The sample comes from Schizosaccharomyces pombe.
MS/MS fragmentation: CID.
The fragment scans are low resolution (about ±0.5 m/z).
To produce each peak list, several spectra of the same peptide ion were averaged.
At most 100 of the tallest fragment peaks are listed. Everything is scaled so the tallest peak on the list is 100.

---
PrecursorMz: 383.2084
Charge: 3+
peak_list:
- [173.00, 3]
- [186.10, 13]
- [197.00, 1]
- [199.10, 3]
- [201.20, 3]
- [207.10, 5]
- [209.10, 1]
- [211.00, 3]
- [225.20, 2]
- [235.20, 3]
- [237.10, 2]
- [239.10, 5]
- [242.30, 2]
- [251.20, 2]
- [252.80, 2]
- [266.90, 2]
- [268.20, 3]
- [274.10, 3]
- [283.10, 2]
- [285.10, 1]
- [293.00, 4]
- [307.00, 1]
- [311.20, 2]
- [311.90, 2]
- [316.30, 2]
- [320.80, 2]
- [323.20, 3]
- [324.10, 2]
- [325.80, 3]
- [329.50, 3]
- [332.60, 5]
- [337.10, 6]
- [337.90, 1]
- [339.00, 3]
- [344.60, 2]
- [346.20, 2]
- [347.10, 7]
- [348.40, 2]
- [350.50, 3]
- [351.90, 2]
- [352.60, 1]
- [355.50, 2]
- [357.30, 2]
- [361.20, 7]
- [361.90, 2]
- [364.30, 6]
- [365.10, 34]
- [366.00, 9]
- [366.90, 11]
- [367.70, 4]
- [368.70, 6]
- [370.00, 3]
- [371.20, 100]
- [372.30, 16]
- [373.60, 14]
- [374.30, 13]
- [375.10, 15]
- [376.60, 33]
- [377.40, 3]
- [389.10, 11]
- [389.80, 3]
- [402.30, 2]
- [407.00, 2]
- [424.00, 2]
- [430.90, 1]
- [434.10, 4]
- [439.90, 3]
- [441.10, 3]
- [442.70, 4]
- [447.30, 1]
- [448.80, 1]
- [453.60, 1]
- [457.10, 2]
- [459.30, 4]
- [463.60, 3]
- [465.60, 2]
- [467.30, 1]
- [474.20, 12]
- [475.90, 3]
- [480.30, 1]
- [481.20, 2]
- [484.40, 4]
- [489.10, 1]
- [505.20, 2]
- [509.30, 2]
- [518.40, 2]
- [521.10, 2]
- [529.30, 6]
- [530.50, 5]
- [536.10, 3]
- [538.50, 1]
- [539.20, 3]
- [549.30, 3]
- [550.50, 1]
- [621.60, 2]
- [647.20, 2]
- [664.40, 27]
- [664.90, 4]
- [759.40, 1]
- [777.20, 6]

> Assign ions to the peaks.
274.10	y2 +VR
371.20	y3 +P
186.10	y3(2+)
484.40	y4 +I
474.20	y8(2+)
201.20	b2 +SL
664.40	b6
389.10	b7(2+) +I
372.30	y3+i

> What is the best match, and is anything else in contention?
SLGYDQIPVR 0.99

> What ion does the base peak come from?
m/z 371.20, ion y3, the last 3 residues (PVR), charge 1+.

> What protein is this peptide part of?
Small ribosomal subunit protein eS17A (rps1701, O42984), residues 108 to 117.

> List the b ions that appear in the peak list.
b2, b6 and b7.

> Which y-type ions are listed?
y2, y3, y4 and y8.